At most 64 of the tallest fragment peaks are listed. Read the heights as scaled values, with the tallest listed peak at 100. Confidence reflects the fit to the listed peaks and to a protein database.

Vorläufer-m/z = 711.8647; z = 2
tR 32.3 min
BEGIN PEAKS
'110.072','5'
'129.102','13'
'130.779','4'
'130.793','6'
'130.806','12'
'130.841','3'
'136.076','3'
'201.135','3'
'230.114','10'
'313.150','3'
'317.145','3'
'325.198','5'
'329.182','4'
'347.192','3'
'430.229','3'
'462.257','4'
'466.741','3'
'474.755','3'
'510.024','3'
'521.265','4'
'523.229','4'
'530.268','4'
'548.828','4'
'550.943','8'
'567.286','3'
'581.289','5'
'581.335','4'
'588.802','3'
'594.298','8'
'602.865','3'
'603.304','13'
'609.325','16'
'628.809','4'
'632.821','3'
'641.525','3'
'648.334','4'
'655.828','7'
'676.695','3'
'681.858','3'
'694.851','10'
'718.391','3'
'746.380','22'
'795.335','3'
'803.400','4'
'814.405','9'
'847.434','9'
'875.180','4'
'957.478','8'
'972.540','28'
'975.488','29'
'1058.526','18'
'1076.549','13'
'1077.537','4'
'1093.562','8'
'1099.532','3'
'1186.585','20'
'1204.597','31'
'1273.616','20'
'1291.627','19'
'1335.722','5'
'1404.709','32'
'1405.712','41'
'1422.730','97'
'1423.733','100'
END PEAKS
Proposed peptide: APRHFHTQTQSL
P(correct): 99%
Modified residues: none | Calculated mass: 1421.7164 Da | Matched intensity: 58% | From protein: RNA/RNP complex-1-interacting phosphatase (DUSP11, O75319) | Residues: 249-260 | Taxon: Homo sapiens | Measured neutral mass: 1421.715 Da | Order not fixed by the main ion series: A1-R3
Fragment ions: precursor isotope (1423.733) | precursor (1422.730) | b10 (1204.597) | b8 (975.488) | b6 (746.380) | b10-18 (1186.585) | b11-18 (1273.616) | b11 (1291.627) | b9-18 (1058.526) | b5 (609.325) | y7 (814.405) | b7 (847.434) | b8-18 (957.478) | b3 (325.198) | imm(H) (110.072) | b4 (462.257) | y3-18 (329.182) | y3 (347.192) | a6 (718.391) | int(TQS) (317.145) | y4-18 (430.229)

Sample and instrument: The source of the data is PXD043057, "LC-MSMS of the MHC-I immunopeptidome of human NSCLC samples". Species of origin: Homo sapiens. Recorded for this sample: material: lung tumor tissue; clinical group: non-small cell lung carcinoma; extract: MHC class I immunoprecipitation (W6/32), eluted peptides. The peptides were measured without protease digestion. Instrument used: orbitrap.